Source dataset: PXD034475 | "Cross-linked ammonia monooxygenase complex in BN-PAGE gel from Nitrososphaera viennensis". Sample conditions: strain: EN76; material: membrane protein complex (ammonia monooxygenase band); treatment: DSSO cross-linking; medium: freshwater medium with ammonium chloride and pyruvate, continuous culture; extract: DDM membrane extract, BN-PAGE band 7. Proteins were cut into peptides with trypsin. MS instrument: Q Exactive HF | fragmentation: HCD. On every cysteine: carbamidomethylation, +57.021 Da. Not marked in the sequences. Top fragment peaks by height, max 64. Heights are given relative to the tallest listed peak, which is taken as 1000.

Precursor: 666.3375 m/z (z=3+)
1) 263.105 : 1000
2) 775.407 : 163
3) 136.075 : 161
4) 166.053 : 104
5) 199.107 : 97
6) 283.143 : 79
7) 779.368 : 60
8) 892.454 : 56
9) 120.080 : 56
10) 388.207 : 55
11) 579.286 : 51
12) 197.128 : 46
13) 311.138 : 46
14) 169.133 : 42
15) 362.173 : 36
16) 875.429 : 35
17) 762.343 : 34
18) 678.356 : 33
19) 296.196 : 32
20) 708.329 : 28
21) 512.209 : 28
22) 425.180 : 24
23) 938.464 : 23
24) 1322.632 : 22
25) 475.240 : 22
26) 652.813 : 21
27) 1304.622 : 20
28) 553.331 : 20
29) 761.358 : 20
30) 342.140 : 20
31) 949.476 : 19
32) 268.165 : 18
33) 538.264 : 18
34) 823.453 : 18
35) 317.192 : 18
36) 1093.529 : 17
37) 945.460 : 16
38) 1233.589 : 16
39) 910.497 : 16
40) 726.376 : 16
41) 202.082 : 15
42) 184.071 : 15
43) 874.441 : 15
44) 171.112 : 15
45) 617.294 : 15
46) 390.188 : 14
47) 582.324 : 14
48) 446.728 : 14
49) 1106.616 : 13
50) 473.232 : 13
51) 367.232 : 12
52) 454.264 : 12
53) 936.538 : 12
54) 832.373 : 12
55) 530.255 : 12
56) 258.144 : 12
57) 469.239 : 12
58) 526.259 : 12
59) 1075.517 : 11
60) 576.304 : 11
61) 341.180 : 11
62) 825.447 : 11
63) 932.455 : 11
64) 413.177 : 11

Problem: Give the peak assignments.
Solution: y(1)+ +M[Oxidation] = 166.053; y(2)+ +P = 263.105; y(3)+ +V = 362.173; y(5)+ +LT = 576.304; b(2)+ +FY = 311.138; b(3)+ +N = 425.180; b(4)+ +S = 512.209; b(6)+ +PV = 708.329; b(7)+ +A = 779.368; b(8)+ +L = 892.454; b(9)+ +G = 949.476; b(11)+ +SG = 1093.529; b(14)+ +ASA = 1322.632; y(2)-CH4SO+ = 199.107; b(7)-H2O+ = 761.358; b(7)-NH3+ = 762.343; b(8)-H2O+ = 874.441; b(8)-NH3+ = 875.429; b(9)-NH3+ = 932.455; b(11)-H2O+ = 1075.517; b(13)-H2O+ = 1233.589; b(14)-H2O+ = 1304.622; a(2)+ = 283.143; int. PV-CO = 169.133; int. VA = 171.112; int. NS-H2O = 184.071; int. PV = 197.128; int. NS = 202.082; int. LGS = 258.144; int. PVA = 268.165; imm. F = 120.080; imm. Y = 136.075

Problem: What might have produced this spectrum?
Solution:
#1 FYNSPVALGSGASAVLTVPM[Oxidation] (near certain, 99%)

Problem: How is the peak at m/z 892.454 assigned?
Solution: m/z 892.454 is assigned as b(8)+, that is, the first 8 residues (FYNSPVAL), charge 1+.

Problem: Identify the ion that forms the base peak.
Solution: m/z 263.105 corresponds to y(2)+, i.e. the last 2 residues (PM), charge 1+.